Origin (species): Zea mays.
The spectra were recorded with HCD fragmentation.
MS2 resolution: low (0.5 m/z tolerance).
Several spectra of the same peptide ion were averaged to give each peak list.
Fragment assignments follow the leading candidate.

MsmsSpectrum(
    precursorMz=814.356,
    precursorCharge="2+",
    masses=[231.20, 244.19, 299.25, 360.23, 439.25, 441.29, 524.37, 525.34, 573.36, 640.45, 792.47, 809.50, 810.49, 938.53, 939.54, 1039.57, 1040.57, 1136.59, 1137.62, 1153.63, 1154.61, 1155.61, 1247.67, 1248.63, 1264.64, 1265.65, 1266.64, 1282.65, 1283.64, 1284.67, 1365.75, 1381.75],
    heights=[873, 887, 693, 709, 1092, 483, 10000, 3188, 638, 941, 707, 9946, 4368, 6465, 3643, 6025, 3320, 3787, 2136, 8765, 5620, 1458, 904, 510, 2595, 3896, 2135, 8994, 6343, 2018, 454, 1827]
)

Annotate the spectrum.
524.37 = y3, 525.34 = y3+i, 792.47 = y6-NH3, 809.50 = y6, 810.49 = y6+i, 938.53 = y7, 939.54 = y7+i, 1039.57 = y8, 1040.57 = y8+i, 1136.59 = y9-NH3, 1137.62 = y9-NH3+i, 1153.63 = y9, 1154.61 = y9+i, 1264.64 = y10-H2O, 1265.65 = y10-NH3, 1266.64 = y10-NH3+i, 1282.65 = y10, 1283.64 = y10+i, 1381.75 = y11

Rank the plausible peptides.
DMVENTEIGDWYR (high)

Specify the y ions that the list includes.
y3, y6, y7, y8, y9, y10 and y11.

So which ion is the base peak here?
The identity of the m/z 524.37 peak is y3: the last 3 residues (WYR), charge 1+.